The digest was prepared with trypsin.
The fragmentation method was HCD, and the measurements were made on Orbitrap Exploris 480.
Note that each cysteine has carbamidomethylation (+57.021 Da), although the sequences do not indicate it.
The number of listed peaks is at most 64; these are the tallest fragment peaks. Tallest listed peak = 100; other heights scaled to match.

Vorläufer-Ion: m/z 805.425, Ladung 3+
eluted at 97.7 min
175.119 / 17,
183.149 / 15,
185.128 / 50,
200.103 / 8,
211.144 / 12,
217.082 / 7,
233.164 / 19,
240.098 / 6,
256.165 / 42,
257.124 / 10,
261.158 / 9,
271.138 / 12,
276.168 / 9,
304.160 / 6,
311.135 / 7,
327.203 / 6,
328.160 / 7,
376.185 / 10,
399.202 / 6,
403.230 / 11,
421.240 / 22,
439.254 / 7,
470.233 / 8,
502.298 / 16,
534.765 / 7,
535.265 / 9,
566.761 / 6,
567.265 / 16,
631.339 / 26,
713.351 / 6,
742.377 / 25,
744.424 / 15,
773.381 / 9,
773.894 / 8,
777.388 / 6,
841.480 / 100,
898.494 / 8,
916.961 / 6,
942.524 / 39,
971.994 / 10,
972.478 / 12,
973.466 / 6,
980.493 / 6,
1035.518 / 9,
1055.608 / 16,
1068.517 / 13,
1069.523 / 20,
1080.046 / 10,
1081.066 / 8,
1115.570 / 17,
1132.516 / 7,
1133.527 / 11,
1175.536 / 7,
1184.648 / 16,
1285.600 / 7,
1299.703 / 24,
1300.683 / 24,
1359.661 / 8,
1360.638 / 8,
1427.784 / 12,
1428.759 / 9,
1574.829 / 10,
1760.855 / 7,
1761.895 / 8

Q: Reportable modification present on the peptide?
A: None.

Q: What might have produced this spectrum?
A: AIAAQQAGEFKDEITPIEVVER (very strong)

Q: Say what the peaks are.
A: 841.480 -> y7, 185.128 -> b2, 256.165 -> b3, 942.524 -> y8, 631.339 -> y5, 421.240 -> y7 2+, 175.119 -> y1, 1115.570 -> b11, 502.298 -> y4, 1055.608 -> y9, 1184.648 -> y10, 744.424 -> y6, 183.149 -> PI-CO internal, 271.138 -> AAQ internal, 1427.784 -> y12, 211.144 -> PI internal, 403.230 -> y3, 1574.829 -> y13, 257.124 -> QQ internal, 971.994 -> y17-NH3 2+, 1080.046 -> y19 2+, 1035.518 -> y18-H2O 2+, 276.168 -> FK internal, 200.103 -> AQ internal, 1359.661 -> b13, 439.254 -> PIEV internal, 328.160 -> AQQ internal, 980.493 -> y17 2+, 304.160 -> y2, 327.203 -> b4

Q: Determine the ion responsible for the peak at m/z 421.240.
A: Peak at m/z 421.240, assigned y7 2+: the last 7 residues (PIEVVER), charge 2+.